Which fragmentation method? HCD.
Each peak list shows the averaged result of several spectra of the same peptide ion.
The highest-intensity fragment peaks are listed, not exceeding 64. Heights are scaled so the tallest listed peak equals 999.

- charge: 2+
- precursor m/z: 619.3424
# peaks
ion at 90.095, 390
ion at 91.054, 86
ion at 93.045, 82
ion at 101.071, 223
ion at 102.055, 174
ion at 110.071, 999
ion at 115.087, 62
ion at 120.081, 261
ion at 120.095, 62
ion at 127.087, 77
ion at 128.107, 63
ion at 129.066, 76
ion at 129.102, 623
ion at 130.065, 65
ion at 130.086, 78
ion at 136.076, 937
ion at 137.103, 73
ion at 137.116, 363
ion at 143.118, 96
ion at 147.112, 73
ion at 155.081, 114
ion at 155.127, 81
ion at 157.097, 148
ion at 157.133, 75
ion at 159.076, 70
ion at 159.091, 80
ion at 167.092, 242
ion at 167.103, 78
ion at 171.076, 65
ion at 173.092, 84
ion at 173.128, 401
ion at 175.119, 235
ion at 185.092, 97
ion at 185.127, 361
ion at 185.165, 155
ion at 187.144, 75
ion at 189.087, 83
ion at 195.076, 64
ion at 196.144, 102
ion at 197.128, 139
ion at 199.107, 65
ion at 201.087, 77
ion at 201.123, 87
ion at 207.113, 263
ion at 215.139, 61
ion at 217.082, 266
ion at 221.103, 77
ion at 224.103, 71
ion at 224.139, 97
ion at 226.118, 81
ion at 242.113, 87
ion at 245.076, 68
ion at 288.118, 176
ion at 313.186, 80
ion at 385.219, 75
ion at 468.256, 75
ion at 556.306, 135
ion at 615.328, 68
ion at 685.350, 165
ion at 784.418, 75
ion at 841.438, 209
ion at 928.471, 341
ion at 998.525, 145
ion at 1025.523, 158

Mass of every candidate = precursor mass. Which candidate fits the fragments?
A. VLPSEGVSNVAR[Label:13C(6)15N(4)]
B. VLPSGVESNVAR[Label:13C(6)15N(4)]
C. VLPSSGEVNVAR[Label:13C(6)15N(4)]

Which one? B, VLPSGVESNVAR[Label:13C(6)15N(4)]. Looking at matched b and y ions, we get 5 for A, 7 for B and 4 for C.

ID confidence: near certain
What each peak is:
* 185.127 = y1
* 928.471 = y9
* 841.438 = y8
* 102.055 = E immonium
* 685.350 = y6
* 1025.523 = y10
* 185.165 = a2
* 556.306 = y5
* 784.418 = y7